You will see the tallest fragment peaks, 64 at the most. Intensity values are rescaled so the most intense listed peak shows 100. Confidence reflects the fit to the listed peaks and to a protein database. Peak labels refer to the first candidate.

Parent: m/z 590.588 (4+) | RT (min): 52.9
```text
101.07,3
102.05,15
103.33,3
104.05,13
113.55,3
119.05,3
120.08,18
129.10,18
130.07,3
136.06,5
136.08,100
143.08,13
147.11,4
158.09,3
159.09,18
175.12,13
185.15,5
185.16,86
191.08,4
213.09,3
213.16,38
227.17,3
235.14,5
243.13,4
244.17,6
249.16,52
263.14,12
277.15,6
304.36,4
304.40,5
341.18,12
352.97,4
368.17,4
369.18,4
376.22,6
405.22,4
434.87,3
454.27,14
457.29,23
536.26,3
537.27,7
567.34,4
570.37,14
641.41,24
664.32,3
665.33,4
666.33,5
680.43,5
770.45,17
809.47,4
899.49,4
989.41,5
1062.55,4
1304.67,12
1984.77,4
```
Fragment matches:
102.05 immonium E
129.10 y1-H2O
136.08 immonium Y
147.11 y1
185.16 a2
213.09 int PD
213.16 b2
227.17 int LL
235.14 int VY-CO
243.13 int IE
244.17 y2
249.16 int YL-CO
263.14 int VY
277.15 int YL
341.18 int PDK
376.22 b3
454.27 int LPDK
457.29 y4
570.37 y5
641.41 y6
680.43 int PDKLLI
770.45 y7
899.49 y8
1062.55 y9
1304.67 y11
Putative IDs:
1) LVYLPDKLLIEYEEALGRPK 99%
Modified residues: none
Formula: C111H179N25O31
Backbone bonds with an ion: 11 of 19
Protein match: Sacsin/Nov domain-containing protein (PCOR1329_LOCUS82721, A0ABN9Y5J9)
Protein positions: 2226-2245
Observed mass: 2358.323 Da

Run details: Material from Prorocentrum donghaiense was analysed. Experimental condition: material: cells (field phytoplankton); setting: coastal sea, dinoflagellate bloom area; extract: tryptic peptides, high-pH reversed-phase fraction. The digesting enzyme was trypsin. MS2 spectra: HCD, acquired on Q Exactive HF.